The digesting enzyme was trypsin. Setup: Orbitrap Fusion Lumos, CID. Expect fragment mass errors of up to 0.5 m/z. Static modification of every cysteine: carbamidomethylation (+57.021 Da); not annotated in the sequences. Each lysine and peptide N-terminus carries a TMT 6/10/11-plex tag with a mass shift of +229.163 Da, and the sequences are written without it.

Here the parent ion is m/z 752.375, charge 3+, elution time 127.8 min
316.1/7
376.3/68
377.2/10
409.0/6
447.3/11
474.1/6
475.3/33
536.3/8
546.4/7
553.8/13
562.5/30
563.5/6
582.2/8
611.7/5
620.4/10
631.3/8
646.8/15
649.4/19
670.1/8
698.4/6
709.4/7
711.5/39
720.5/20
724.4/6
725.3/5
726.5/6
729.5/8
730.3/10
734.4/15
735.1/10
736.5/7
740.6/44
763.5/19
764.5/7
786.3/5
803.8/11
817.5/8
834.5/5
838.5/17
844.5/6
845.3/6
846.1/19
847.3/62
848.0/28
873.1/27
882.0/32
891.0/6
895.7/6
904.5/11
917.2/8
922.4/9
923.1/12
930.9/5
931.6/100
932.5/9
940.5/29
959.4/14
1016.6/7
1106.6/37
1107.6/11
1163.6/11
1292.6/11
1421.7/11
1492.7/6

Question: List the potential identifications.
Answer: EQELDDFGEEANSSVK
Assignment confidence: 0.99

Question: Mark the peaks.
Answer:
- y1, 376.3
- y2, 475.3
- y3, 562.5
- y4, 649.4
- y5, 763.5
- y6, 834.5
- b4, 729.5
- b5, 844.5
- b6, 959.4
- b7, 1106.6
- b7(2+), 553.8
- b8, 1163.6
- b8(2+), 582.2
- b9, 1292.6
- b9(2+), 646.8
- b10, 1421.7
- b10(2+), 711.5
- b11, 1492.7
- b12(2+), 803.8
- b13(2+), 847.3
- b14(2+), 891.0
- y4-H2O, 631.3
- y6-NH3, 817.5
- b13-H2O(2+), 838.5
- b14-H2O(2+), 882.0
- b15-H2O(2+), 931.6
- y1+i, 377.2
- y3+i, 563.5
- y5+i, 764.5
- b7+i, 1107.6

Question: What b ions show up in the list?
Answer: b4, b5, b6, b7, b8, b9, b10, b11, b12, b13 and b14.

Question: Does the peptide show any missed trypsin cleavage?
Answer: None present.